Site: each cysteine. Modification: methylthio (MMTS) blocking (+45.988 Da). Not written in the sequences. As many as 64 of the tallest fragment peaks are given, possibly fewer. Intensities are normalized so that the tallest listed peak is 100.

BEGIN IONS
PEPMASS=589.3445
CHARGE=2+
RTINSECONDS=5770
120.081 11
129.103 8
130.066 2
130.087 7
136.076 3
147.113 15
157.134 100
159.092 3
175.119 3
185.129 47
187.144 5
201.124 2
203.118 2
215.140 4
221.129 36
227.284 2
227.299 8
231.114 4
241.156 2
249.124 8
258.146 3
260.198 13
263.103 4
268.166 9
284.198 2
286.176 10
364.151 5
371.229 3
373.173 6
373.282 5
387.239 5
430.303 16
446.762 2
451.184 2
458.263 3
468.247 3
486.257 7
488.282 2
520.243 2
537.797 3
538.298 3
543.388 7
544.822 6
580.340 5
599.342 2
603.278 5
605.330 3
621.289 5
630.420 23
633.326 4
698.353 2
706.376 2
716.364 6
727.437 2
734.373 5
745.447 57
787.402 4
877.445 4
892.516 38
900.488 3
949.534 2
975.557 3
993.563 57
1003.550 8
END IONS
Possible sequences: {"ALTFDSLGLIK": "99%"}
PTMs: none
Chemical formula: C55H92N12O16
Monoisotopic mass: 1176.6754 Da
Precursor neutral mass: 1176.674 Da
Labelled peaks: 120.08 F immonium, 129.10 y1-H2O, 130.09 y1-NH3, 147.11 y1, 157.13 a2, 185.13 b2, 187.14 int(LT-CO), 201.12 int(SL), 215.14 int(LT), 221.13 int(TF-CO), 231.11 int(TF-H2O), 249.12 int(TF), 258.15 int(SLG), 260.20 y2, 263.10 int(FD), 268.17 b3-H2O, 284.20 int(LGL), 286.18 b3, 364.15 int(TFD), 371.23 int(SLGL), 373.17 int(DSLG), 373.28 y3, 430.30 y4, 446.76 y8^2+, 451.18 int(TFDS), 488.28 y9-H2O^2+, 543.39 y5, 544.82 y10-H2O^2+, 580.34 prec-H2O^2+, 630.42 y6, 727.44 y7-H2O, 745.45 y7, 787.40 b8-H2O, 892.52 y8, 900.49 b9-H2O, 975.56 y9-H2O, 993.56 y9

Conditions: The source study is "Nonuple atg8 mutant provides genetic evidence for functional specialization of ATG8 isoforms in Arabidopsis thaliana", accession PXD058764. The sample was taken from Arabidopsis thaliana. Recorded for this sample: strain: Col-0; material: seedlings, 7-day-old; extract: streptavidin pull-down of biotinylated proteins, on-bead trypsin digest. The protease used was trypsin. Spectra from Orbitrap Exploris 480, fragmentation method HCD.